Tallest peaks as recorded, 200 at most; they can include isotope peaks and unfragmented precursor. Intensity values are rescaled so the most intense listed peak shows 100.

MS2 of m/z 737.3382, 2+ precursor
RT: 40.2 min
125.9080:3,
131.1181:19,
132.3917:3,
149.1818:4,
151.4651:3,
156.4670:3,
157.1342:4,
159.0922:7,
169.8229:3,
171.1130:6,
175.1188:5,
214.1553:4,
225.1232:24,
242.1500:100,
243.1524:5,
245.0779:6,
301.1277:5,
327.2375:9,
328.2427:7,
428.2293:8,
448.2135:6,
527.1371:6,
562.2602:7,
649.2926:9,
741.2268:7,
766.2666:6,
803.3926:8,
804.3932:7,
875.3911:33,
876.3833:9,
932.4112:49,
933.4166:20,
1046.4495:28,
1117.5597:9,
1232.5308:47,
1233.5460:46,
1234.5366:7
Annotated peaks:
| m/z | ion |
|---|---|
| 159.0922 | imm. W |
| 175.1188 | y1 |
| 214.1553 | a2 |
| 225.1232 | b2-NH3 |
| 242.1500 | b2 |
| 243.1524 | b2 isotope |
| 301.1277 | int WN |
| 428.2293 | b3 |
| 448.2135 | y4 |
| 562.2602 | y5 |
| 649.2926 | y6 |
| 875.3911 | y8 |
| 932.4112 | y9 |
| 933.4166 | y9 isotope |
| 1046.4495 | y10 |
| 1232.5308 | y11 |
Best hit: IQWNGPESNSGER (99%)
PTMs: none | Precursor error: -1.7 ppm | Cleavages seen: 8 of 12 | Residues whose order the peaks leave open: I1-Q2, P6-E7, S10-E12

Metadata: The sample analysed here came from Homo sapiens. The fragmentation method was HCD.